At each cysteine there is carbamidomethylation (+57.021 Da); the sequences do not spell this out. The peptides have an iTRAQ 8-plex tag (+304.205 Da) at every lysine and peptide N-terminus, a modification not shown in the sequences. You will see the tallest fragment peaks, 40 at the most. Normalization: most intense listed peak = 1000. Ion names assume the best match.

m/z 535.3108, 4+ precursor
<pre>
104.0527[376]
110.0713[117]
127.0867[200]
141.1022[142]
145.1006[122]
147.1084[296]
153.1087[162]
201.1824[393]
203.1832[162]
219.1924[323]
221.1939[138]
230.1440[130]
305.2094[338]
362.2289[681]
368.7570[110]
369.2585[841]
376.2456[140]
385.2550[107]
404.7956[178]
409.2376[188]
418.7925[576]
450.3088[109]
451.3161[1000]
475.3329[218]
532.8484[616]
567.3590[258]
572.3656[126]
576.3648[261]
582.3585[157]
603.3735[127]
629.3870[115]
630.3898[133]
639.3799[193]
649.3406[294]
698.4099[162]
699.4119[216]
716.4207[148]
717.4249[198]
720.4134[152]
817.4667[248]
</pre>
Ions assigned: [(451.3161, "y1"), (582.3585, "y2"), (639.3799, "y3"), (369.2585, "b1²⁺"), (418.7925, "b2²⁺"), (475.3329, "b3²⁺"), (532.8484, "b4²⁺"), (576.3648, "b5²⁺"), (567.3590, "b5-H2O²⁺"), (104.0527, "imm. M"), (305.2094, "cleaved tag")]
Match: KVLDSFSNGMK
ID confidence: near certain
Lower-ranked matches: -
Modifications: only the fixed ones
Monoisotopic mass: 2137.2333 Da
Error: -9.0 ppm
Cleavages seen: 8 of 10
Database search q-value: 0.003
Precursor neutral mass: 2137.214 Da
Stretches of unproven order: F6-N8

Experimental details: Organism(s): Capra hircus. Digestion enzyme: trypsin. The instrument in this experiment was Q Exactive HF.